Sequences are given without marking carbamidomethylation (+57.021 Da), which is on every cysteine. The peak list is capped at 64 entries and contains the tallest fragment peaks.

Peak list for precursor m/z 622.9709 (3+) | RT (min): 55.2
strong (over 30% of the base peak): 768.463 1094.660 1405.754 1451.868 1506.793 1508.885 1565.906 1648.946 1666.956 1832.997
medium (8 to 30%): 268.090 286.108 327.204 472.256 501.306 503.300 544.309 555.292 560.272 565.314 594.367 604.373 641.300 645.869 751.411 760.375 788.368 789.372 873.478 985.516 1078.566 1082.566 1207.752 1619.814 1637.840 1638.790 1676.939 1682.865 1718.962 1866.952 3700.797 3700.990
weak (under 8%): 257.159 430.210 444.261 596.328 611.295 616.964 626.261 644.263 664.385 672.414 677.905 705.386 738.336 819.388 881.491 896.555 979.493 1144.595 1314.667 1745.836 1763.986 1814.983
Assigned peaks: 705.386 is y6, 979.493 is y8 +HH, 1078.566 is y9 +V, 596.328 is y10++ +I, 645.869 is y11++ +V, 1405.754 is y12 +D, 1506.793 is y13 +T, 1637.840 is y14 +M, 257.159 is y2-H2O, 1619.814 is y14-H2O, 788.368 is b14-NH3++, 616.964 is precursor-H2O+++
What it could be:
- DNMTDVIVHHLTTDQK [0.99]
Mods: none
Chemical formula: C78H127N23O28S
Calculated monoisotopic mass: 1865.8942 Da
Mass error: -1.8 ppm
Share of listed intensity explained: 18%
Backbone bonds with an ion: 8 of 15
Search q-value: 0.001
Neutral mass: 1865.891 Da

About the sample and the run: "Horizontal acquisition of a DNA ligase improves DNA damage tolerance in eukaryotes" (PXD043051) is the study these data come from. The origin of the sample is Adineta vaga. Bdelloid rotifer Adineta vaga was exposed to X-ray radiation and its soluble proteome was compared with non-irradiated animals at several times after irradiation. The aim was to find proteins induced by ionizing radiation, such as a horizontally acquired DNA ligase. Sample details: material: whole animal soluble protein extract. For digestion, trypsin was used. Note that the instrument was timsTOF Pro.